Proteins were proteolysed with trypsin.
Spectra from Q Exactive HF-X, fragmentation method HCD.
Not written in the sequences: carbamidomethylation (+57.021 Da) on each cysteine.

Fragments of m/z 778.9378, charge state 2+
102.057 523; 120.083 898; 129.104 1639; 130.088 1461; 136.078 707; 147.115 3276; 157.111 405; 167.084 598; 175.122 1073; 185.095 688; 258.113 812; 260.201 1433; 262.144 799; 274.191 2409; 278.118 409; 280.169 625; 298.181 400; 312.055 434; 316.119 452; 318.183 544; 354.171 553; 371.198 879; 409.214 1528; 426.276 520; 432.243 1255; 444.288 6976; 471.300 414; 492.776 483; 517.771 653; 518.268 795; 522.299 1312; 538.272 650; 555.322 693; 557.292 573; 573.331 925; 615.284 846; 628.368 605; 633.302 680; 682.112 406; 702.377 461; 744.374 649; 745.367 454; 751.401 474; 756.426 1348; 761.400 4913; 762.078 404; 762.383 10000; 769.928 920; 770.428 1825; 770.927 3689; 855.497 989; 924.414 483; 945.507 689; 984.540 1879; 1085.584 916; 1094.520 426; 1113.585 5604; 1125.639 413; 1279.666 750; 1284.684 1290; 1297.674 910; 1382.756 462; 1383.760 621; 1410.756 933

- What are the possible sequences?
  RFQPVQVEEPSIK (prob. 0.99)

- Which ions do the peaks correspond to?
  y1 147.115
y2 260.201
y4 444.288
y5 573.331
y6 702.377
y10 1125.639
b3 432.243
b5 628.368
b6 756.426
b7 855.497
b8 984.540
b8++ 492.776
b9 1113.585
b9++ 557.292
b11 1297.674
b12 1410.756
y1-H2O 129.104
y1-NH3 130.088
y4-H2O 426.276
y5-H2O 555.322
y12-H2O 1382.756
b11-H2O 1279.666
a9 1085.584
parent-H2O++ 769.928
parent-NH3++ 770.428
int. PS-H2O 167.084
int. PS 185.095
int. PSI-H2O 280.169
int. PSI 298.181
immonium E 102.057
immonium F 120.083
y12-H2O 13C 1383.760